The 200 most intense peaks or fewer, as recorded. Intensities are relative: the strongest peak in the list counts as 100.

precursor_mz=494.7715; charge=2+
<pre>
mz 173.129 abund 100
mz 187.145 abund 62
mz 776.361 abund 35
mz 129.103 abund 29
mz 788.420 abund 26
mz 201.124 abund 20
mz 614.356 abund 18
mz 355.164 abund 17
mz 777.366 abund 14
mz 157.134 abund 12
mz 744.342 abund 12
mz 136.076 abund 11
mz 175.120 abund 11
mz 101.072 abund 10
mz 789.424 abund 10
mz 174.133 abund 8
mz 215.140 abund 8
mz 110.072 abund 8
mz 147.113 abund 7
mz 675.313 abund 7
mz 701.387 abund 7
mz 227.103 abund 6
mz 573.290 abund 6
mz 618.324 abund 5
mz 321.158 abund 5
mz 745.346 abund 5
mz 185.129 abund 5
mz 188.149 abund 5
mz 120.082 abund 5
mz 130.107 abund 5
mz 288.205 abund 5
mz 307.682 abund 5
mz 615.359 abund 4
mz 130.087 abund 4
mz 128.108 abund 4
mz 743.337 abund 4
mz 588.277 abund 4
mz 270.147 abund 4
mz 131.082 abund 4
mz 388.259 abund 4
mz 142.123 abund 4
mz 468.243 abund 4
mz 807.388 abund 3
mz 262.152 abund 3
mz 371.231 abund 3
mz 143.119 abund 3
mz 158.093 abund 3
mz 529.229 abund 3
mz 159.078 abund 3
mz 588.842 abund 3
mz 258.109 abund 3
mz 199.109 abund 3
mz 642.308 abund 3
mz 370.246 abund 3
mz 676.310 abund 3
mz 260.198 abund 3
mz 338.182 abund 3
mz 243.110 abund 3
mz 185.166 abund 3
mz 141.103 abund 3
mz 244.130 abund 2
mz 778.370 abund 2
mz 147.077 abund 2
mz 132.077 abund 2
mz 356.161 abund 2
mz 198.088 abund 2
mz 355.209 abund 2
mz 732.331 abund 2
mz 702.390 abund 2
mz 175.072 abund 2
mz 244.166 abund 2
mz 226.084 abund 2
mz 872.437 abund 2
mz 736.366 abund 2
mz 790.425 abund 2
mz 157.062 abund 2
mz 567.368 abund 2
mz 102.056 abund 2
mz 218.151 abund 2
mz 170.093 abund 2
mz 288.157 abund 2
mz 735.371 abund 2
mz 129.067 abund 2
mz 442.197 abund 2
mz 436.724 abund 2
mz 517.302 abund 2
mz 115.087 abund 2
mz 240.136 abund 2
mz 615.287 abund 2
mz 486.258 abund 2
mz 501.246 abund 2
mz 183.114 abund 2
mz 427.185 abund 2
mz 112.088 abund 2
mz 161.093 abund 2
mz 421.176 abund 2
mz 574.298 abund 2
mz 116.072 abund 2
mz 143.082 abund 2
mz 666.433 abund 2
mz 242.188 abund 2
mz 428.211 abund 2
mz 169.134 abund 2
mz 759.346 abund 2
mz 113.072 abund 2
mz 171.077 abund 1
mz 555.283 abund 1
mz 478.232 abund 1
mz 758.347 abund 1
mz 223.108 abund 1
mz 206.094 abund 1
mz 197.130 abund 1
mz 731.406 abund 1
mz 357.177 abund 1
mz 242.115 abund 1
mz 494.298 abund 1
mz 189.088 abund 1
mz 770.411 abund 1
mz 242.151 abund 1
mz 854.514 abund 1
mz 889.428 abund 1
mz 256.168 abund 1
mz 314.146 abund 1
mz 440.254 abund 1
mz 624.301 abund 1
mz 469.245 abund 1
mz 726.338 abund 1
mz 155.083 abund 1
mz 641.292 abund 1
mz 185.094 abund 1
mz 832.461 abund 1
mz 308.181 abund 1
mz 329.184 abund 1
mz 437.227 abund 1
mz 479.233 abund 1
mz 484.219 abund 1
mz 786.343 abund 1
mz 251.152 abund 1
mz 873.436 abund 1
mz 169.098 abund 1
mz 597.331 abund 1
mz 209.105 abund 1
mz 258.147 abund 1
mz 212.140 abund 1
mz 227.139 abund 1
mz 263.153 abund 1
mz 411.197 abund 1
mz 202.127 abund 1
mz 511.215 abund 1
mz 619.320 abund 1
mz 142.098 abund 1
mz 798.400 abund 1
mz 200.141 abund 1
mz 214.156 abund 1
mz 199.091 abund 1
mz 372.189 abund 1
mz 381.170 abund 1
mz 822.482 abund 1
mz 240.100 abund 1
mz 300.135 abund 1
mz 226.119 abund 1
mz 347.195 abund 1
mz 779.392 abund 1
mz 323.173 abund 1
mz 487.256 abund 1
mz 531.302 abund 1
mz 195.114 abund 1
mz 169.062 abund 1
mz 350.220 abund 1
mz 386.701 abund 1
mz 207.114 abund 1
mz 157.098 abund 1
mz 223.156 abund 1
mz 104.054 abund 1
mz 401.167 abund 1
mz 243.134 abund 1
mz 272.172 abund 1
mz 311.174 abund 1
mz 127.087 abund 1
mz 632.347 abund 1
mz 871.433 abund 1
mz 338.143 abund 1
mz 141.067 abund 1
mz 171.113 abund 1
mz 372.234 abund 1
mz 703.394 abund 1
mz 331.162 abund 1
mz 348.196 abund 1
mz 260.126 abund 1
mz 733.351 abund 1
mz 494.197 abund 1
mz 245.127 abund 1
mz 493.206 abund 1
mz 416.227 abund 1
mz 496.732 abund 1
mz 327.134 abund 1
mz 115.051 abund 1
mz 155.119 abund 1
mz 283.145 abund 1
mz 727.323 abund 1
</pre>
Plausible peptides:
  SLSSPEQIK: 99%
Modified residues: none; Chemical formula: C42H73N11O16; Calculated monoisotopic mass: 987.5237 Da; Error: +4.8 ppm; Explained intensity: 41%; Backbone bonds with an ion: 7 of 8; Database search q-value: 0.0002; Protein: Mrs7p (MRS7, A0A1D8PCG9)
Marked peaks:
173.129	a2
129.103	y1-H2O
788.420	y7
201.124	b2
614.356	y5
355.164	PEQ internal
101.072	Q immonium
789.424	y7 M+1
174.133	a2 M+1
147.113	y1
701.387	y6
130.107	y1-H2O M+1
307.682	y5²⁺
615.359	y5 M+1
130.087	y1-NH3
270.147	b3-H2O
388.259	y3
371.231	y3-NH3
370.246	y3-H2O
260.198	y2
702.390	y6 M+1
790.425	y7 M+2
102.056	E immonium
288.157	b3
442.197	SPEQ internal
517.302	y4
486.258	p-NH3²⁺
183.114	b2-H2O
242.188	y2-H2O
357.177	b4-H2O
770.411	y7-H2O
308.181	y5²⁺ M+1
597.331	y5-NH3
202.127	b2 M+1
401.167	SSPE internal
372.234	y3-NH3 M+1
703.394	y6 M+2
Likely interfering peptide: TITSSYYR, charge 2, m/z 495.75; its peaks: y1 175.120, b2 215.140, y2 338.182, y3 501.246, y4 588.277, y5 675.313, y6 776.361

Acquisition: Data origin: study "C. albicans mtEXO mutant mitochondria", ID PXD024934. Taxonomy: Candida albicans. The digestion used trypsin. Instrument and fragmentation method: LTQ Orbitrap Elite, HCD.